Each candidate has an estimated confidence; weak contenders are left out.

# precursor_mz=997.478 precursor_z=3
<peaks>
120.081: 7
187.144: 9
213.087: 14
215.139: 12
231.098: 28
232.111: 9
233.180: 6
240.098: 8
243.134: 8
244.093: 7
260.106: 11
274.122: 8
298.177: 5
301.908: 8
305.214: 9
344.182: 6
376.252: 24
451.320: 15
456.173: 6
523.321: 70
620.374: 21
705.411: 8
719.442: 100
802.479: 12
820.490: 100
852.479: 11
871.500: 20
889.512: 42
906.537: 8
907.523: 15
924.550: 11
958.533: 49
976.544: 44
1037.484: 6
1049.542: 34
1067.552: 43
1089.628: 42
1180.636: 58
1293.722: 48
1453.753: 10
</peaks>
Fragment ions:
b_1	376.25
b_2	523.32
b_3	620.37
b_4	719.44
b_5	820.49
b_6	907.52
b_7	1067.55
b_8	1180.64
b_9	1293.72
b_10	1453.75
y_2-H2O	231.10
y_3-H2O	344.18
b_5-H2O	802.48
b_6-H2O	889.51
b_7-H2O	1049.54
TL-CO internal	187.14
TL internal	215.14
C(cam)V-CO internal	232.11
LE internal	243.13
NE internal	244.09
C(cam)V internal	260.11
C(cam)L internal	274.12
PVT internal	298.18
imm F	120.08
tag ion	305.21
Sequence: (tmtpro)-AFPVTSC(cam)LIC(cam)VVDTC(cam)GANEETLET (prob. 90%)
Modifications: a TMTpro tag on the N-terminus, carbamidomethylation on C7, carbamidomethylation on C10 and carbamidomethylation on C15; Formula: C120[13C]7H205N29[15N]2O45S3; Share of listed intensity explained: 73%; Precursor neutral mass: 2989.412 Da; Stretches of unproven order: V11-T24

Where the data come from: Samples were multiplexed with TMT labelling, so each run holds several conditions. Conditions of this sample: organism: Homo sapiens; strain: H1299; material: cells. Digestion was done with trypsin. The mass spectrometer used for acquisition was Q Exactive HF-X.